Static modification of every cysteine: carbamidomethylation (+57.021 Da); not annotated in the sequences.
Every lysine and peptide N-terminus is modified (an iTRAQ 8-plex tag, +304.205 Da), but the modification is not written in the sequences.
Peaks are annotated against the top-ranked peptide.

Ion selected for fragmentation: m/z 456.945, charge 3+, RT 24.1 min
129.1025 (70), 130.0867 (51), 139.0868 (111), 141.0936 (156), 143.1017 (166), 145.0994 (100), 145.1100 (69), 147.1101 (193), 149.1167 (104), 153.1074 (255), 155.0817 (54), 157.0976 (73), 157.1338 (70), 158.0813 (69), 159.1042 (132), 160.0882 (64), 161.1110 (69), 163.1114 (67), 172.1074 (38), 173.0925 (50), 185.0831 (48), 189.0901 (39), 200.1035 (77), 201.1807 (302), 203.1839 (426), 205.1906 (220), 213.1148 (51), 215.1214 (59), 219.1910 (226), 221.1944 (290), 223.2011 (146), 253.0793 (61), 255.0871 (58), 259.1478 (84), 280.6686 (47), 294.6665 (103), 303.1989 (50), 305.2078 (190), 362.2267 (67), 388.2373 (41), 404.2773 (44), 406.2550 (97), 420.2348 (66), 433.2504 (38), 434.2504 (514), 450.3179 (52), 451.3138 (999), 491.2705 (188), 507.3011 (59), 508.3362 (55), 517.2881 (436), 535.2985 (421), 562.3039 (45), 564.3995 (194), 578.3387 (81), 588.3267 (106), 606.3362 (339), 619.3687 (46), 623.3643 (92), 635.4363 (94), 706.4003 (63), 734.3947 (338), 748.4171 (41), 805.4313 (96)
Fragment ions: y1 451.3138, y2 564.3995, y3 635.4363, b1 434.2504, b2 535.2985, b3 606.3362, b4 734.3947, b5 805.4313, b2-H2O 517.2881, b3-H2O 588.3267, a1 406.2550, a2 507.3011, a3 578.3387, a4 706.4003, internal-TA-H2O 155.0817, internal-AQ-CO 172.1074, internal-TA 173.0925, internal-AQ 200.1035
Sequences that fit:
- ETAQALK | 0.75
- ETAQAIK | 0.25
Neutral mass: 1367.813 Da

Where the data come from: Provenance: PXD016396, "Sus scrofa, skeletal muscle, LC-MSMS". This one is from Sus scrofa domesticus. Sample conditions: run type: fraction series; strain: Duroc x Landrace x Large White crossbred; material: longissimus dorsi skeletal muscle; multiplexed diets: control (1.31% lysine), lysine deficiency (0.83% lysine), lysine rescue, pooled reference; fraction: 8. Peptides were produced with trypsin as the protease. Instrument and fragmentation method: Orbitrap Fusion, HCD.